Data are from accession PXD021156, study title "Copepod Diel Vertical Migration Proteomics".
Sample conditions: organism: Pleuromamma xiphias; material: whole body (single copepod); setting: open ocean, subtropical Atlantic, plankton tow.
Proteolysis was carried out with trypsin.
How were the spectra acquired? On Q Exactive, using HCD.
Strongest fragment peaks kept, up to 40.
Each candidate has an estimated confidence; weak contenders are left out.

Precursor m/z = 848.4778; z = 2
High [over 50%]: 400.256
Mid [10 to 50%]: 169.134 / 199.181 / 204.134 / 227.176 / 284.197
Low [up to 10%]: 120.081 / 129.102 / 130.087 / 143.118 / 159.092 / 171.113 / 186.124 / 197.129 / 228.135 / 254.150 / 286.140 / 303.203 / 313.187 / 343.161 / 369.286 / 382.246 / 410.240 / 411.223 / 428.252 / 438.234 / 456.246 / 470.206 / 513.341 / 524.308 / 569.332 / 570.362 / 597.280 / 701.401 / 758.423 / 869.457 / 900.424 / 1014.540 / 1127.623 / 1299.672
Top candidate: no confident match
Precursor neutral mass: 1694.941 Da